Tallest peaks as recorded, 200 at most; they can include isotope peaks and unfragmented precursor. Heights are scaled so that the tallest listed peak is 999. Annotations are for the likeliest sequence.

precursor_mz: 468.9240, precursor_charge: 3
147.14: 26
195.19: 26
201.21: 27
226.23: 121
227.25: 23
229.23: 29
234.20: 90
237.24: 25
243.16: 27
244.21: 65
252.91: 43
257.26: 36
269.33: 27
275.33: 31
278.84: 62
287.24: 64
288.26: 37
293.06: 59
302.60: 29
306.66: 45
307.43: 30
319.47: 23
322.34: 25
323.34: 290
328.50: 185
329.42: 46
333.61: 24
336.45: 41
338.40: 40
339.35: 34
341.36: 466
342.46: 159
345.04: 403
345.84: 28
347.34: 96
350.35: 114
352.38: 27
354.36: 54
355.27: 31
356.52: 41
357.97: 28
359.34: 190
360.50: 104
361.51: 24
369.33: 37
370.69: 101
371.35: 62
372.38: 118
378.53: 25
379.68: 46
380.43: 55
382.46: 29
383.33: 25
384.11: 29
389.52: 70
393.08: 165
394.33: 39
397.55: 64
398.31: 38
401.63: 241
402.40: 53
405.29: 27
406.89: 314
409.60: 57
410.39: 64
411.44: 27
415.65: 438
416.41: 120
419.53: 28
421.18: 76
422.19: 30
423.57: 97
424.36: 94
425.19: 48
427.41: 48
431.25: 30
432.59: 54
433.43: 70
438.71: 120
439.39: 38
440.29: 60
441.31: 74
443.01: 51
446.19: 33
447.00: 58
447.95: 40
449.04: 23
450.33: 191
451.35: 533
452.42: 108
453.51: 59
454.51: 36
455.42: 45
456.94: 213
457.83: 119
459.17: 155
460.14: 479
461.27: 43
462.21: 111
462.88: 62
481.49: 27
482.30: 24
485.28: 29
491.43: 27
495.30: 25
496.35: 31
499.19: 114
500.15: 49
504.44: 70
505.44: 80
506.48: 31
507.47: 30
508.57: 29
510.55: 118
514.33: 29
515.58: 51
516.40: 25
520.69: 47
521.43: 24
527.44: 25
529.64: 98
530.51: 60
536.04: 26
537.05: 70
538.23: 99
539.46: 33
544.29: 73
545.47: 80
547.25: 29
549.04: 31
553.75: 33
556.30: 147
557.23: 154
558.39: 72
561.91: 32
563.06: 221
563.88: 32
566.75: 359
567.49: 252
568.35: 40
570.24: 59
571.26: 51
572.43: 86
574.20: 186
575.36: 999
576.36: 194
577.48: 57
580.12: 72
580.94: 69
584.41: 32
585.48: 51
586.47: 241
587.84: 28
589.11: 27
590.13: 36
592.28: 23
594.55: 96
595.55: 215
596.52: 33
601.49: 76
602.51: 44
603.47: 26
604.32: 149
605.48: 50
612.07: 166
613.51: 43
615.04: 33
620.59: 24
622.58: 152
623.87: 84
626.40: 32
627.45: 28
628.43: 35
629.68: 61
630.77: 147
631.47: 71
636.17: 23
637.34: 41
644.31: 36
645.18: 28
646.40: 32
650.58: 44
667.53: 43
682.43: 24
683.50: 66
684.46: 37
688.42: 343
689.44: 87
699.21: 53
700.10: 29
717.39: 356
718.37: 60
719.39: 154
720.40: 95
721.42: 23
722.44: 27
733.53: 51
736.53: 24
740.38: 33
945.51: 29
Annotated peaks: 147.14: y1 | 234.20: y2 | 345.04: y6²⁺ | 347.34: y3 | 350.35: b7-H2O²⁺ | 359.34: b7²⁺ | 401.63: y7²⁺ | 406.89: b8-H2O²⁺ | 415.65: b8²⁺ | 459.17: y8²⁺ | 460.14: y4 | 461.27: y4 iso1 | 529.64: b10²⁺ | 575.36: y5 | 576.36: y5 iso1 | 586.47: b11²⁺ | 604.32: b6 | 605.48: b6 iso1 | 623.87: y11²⁺ | 688.42: y6 | 689.44: y6 iso1 | 717.39: b7 | 718.37: b7 iso1
Candidate peptides: {"GTKDSDLLDILSK": 0.99}
Theoretical neutral mass: 1403.7508 Da
Error: -0.4 ppm
Bonds covered: 9 of 12
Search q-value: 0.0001
Order taken from the database: G1-T2, K3-S5

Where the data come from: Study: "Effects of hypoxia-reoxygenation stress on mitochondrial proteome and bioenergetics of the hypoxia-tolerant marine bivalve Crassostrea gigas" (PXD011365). The sample derives from Magallana gigas. Recorded for this sample: material: gill mitochondria; extract: phosphoprotein-enriched mitochondrial proteins. Protease used: trypsin. Fragment m/z values are accurate only to about 0.5.